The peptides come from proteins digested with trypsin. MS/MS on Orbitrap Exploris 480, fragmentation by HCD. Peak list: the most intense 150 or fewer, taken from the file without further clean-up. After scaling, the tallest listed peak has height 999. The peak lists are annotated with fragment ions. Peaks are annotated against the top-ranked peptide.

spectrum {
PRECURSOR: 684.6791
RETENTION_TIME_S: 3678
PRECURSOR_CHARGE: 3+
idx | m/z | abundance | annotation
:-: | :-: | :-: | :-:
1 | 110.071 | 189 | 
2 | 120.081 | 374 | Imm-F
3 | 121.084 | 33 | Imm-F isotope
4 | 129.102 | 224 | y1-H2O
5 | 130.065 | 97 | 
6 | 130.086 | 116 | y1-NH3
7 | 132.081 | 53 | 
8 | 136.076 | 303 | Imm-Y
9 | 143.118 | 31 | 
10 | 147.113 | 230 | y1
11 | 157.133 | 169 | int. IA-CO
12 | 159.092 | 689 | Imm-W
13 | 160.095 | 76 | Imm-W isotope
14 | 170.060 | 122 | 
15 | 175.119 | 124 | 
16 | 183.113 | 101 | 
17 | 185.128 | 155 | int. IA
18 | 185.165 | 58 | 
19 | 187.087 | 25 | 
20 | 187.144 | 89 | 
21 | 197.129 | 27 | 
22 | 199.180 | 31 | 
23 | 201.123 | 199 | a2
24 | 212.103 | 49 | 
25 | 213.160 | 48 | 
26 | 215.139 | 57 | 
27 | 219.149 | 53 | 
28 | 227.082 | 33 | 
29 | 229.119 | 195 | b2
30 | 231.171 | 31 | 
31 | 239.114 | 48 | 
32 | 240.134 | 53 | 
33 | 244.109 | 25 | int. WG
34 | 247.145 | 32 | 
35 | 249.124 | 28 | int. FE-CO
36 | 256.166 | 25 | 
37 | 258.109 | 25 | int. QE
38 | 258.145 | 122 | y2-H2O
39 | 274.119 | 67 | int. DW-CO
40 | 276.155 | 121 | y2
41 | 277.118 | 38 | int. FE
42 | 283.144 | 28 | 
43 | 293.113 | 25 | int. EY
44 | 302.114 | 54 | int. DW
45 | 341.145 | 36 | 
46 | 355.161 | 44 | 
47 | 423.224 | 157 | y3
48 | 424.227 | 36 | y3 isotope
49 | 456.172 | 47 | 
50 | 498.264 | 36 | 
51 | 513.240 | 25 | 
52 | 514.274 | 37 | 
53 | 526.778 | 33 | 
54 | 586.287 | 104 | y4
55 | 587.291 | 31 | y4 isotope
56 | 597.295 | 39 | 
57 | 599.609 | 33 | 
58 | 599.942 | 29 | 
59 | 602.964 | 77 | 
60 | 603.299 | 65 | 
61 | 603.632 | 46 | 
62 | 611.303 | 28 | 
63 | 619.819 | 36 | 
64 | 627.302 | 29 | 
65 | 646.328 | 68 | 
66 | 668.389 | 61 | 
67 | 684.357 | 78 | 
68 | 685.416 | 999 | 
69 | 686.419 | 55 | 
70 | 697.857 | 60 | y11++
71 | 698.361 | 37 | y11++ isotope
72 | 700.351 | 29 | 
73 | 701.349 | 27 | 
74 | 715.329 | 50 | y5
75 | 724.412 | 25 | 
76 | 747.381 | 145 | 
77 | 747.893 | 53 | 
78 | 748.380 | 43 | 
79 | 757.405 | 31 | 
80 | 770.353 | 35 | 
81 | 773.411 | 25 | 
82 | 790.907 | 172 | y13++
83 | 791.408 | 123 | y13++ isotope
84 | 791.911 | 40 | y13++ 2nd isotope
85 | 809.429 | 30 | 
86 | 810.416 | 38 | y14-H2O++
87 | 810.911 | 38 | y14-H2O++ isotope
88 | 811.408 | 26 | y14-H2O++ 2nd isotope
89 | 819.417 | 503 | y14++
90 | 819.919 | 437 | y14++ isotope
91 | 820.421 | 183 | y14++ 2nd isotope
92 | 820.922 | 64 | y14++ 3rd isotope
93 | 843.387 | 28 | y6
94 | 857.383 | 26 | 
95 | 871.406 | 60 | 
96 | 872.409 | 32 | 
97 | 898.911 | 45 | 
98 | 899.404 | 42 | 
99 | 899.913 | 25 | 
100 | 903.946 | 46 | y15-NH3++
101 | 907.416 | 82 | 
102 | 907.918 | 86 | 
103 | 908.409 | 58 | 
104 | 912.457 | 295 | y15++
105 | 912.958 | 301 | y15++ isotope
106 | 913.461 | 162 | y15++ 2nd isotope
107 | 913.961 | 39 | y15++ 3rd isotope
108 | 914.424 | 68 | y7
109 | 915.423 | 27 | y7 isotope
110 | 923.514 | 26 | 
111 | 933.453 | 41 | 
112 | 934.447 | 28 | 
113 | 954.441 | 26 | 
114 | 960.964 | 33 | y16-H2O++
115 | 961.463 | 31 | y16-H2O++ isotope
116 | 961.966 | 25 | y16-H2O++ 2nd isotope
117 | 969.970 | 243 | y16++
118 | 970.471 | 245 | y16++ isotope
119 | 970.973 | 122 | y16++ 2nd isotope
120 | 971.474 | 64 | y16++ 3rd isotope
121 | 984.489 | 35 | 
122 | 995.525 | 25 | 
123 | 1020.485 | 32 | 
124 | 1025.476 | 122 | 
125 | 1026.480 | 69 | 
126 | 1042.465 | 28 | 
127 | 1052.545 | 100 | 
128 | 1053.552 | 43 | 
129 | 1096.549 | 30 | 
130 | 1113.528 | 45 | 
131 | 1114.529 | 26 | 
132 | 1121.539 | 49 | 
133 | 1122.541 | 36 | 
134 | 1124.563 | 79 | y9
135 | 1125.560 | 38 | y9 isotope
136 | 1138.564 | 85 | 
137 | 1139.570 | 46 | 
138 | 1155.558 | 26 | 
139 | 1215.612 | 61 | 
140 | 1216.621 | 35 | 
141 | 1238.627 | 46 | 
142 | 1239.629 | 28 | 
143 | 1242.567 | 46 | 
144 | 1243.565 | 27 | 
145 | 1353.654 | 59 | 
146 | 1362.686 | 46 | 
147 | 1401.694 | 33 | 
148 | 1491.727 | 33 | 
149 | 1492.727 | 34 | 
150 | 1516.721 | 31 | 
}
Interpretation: IDWGSVNRPIAQEYFEK
Confidence: 99%
Modifications: none
Monoisotopic mass: 2051.0112 Da
Observed mass: 2051.015 Da
Order not fixed by the main ion series: S5-V6, N7-R8, P9-I10